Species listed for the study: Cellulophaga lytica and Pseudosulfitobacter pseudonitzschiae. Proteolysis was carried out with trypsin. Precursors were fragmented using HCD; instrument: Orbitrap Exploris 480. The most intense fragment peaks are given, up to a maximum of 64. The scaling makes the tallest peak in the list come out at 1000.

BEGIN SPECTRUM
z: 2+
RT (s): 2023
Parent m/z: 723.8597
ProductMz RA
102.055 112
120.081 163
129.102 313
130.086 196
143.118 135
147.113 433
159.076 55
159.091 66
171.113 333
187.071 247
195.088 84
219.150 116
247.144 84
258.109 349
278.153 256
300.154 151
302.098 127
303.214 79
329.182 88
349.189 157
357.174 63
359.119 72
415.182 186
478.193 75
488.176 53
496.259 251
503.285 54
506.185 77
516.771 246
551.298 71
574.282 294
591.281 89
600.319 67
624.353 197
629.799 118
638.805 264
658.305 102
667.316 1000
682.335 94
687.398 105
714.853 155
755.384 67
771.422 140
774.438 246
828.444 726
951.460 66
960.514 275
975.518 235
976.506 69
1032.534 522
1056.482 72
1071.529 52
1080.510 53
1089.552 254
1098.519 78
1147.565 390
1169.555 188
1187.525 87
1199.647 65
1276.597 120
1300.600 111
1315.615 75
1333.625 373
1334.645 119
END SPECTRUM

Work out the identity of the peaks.
102.055: imm(E); 120.081: imm(F); 129.102: y1-H2O; 130.086: y1-NH3; 143.118: a2; 147.113: y1; 171.113: b2; 278.153: y2; 300.154: b3; 302.098: internal GED; 349.189: y3; 359.119: internal GEDG; 415.182: b4; 496.259: y4; 516.771: y9++; 574.282: y10++; 624.353: y5; 629.799: y11-H2O++; 638.805: y11++; 658.305: y12-H2O++; 667.316: y12++; 714.853: prec-H2O++; 771.422: y6; 828.444: y7; 951.460: b9; 975.518: y8; 1032.534: y9; 1080.510: b10-H2O; 1098.519: b10; 1147.565: y10; 1169.555: b11; 1276.597: y11; 1300.600: b12; 1315.615: y12-H2O; 1333.625: y12

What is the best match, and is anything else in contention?
IGEDGFGFKFAMK
How sure: confident, 99%
Likely also present: GEAVEWSALDAAVK [z=2] - 187.071: b2; 258.109: b3; 357.174: b4; 503.285: y5; 687.398: y7; 774.438: y8; 960.514: y9; 1089.552: y10